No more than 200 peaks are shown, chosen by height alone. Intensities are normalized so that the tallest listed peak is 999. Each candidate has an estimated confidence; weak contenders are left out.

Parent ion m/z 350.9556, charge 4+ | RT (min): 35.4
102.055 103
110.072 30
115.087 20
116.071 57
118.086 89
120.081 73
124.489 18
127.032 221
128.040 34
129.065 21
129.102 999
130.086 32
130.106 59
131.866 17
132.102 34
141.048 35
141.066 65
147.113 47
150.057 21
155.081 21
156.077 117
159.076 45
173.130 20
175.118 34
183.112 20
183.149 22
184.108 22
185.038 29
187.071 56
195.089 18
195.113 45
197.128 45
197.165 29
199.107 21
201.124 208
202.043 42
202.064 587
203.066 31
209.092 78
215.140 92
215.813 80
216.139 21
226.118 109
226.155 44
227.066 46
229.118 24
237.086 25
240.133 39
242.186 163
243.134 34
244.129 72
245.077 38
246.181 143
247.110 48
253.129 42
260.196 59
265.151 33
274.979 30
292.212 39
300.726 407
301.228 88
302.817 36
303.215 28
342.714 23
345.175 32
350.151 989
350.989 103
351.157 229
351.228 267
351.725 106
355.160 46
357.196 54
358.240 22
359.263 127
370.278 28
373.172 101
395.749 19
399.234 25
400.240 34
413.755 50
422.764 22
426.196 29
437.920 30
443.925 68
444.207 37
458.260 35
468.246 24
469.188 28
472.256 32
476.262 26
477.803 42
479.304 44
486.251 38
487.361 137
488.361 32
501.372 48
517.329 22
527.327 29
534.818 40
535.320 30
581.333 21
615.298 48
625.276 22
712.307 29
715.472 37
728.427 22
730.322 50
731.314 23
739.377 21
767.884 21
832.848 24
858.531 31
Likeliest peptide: ADKEIEDLKIKV
Certainty: 99%
Share of listed intensity explained: 21%; Bonds covered: 10 of 11; Source protein: Troponin I (B9VJM2); Measured neutral mass: 1399.793 Da
Interpreted peaks: 118.086 -> y1+, 246.181 -> y2+, 359.263 -> y3+, 487.361 -> y4+, 300.726 -> y5++, 715.472 -> y6+, 358.240 -> y6++, 422.764 -> y7++, 479.304 -> y8++, 443.925 -> y11+++, 187.071 -> b2+, 444.207 -> b4+, 292.212 -> y5-NH3++, 413.755 -> y7-H2O++, 534.818 -> y9-H2O++, 426.196 -> b4-H2O+, 159.076 -> a2+, 355.160 -> int(DKE-H2O), 370.278 -> int(KIK), 373.172 -> int(DKE), 102.055 -> imm(E), 301.228 -> y5++ iso1, 488.361 -> y4+ iso1, 535.320 -> y9-H2O++ iso1

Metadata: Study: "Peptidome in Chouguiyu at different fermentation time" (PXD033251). Sample source (organism): Siniperca chuatsi. Recorded for this sample: material: fermented fish (Chouguiyu); treatment: spontaneous fermentation; time: 8 days fermentation; extract: peptide extract (0.01 M HCl, ethanol deproteinised). The experiment did not involve protease digestion of the sample. The measurements used Q Exactive HF as the mass spectrometer and HCD for fragmentation.